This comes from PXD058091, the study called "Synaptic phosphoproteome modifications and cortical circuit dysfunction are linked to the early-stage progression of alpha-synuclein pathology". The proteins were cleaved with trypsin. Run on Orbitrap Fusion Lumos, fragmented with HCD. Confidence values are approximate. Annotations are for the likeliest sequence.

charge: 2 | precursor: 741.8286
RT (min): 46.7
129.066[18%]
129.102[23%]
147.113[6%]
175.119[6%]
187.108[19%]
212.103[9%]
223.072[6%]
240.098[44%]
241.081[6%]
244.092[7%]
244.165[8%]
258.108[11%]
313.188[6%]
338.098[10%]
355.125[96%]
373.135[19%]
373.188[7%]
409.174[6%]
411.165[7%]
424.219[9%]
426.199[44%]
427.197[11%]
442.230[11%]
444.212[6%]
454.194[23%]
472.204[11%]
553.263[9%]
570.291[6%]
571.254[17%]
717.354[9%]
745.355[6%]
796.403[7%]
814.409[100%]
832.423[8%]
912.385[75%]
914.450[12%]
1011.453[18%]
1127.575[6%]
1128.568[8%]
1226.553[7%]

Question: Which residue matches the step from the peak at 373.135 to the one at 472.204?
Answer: The peaks are 99.069 apart, matching valine (V) with residue mass 99.068.

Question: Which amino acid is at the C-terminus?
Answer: Lysine (K).

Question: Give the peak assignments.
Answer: y1-H2O (129.102), y1 (147.113), b2-H2O (240.098), b2-NH3 (241.081), internal QD (244.092), y2 (244.165), b2 (258.108), y3-H3PO4 (313.188), b3-H2O (355.125), b3 (373.135), internal PFQ (373.188), y3 (411.165), y4-H3PO4 (442.230), a4 (444.212), b4-H2O (454.194), b4 (472.204), b5-H2O (553.263), y5-H3PO4 (570.291), y6-H3PO4 (717.354), y7-H3PO4 (814.409), y7 (912.385), y8 (1011.453), y10-H3PO4 (1127.575)

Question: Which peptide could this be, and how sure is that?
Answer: EQDVVPFQES[Phospho]PK, 0.99

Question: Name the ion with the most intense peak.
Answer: The peak at m/z 814.409 comes from y7-H3PO4, that is, the last 7 residues (PFQESPK), charge 1+ after loss of phosphoric acid.